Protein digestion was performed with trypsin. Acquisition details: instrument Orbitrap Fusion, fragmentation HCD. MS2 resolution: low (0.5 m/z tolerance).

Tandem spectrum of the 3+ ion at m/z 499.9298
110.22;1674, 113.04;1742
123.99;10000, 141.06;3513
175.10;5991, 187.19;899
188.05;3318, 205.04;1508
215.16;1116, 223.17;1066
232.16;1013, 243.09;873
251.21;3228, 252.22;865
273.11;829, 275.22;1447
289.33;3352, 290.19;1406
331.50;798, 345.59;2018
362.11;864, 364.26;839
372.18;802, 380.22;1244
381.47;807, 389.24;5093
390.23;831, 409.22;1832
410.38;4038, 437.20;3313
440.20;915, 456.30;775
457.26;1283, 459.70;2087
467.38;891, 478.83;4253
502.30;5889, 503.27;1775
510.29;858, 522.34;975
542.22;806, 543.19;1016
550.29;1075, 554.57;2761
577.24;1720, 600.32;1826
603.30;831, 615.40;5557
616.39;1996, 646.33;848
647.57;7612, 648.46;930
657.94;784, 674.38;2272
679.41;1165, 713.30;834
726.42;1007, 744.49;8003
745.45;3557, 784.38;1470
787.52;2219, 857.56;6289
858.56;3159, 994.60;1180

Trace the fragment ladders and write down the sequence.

The precursor ion (m/z 499.9298, charge 3+) has a neutral mass of 1496.768 Da.

Take water plus a proton (19.018) as the start and read the y series from the C-terminus:
y1 175.10: +156.08 = R
y2 290.19: +115.09 = D
y3 389.24: +99.05 = V
y4 502.30: +113.06 = L/I
y5 615.40: +113.10 = L/I
y6 744.49: +129.09 = E
y7 857.56: +113.07 = L/I
y8 994.60: +137.04 = H
Whole peptide (MH+) minus the last y ion: 503.17 = an open gap

That gives [gap 503.17]HLELLVDR; these steps do not settle the rest. Each L may be isoleucine.

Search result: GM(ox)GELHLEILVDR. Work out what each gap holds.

The gap of 503.17 is GM(ox)GEL, calculated 503.205.
Its calculated mass is 1496.766 Da, and the precursor gives 1496.768.

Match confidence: almost certain, 99%
Identified fragments:
ion	m/z
imm(H)	110.22
y1	175.10
b2	205.04
y2-NH3	273.11
y2	290.19
y3-NH3	372.18
y3	389.24
y3 13C	390.23
y4	502.30
y4 13C	503.27
y9²⁺	554.57
y5	615.40
y5 13C	616.39
y11²⁺	647.57
y6-H2O or a7	726.42
y6	744.49
y6 13C	745.45
y7	857.56
y7 13C	858.56
y8	994.60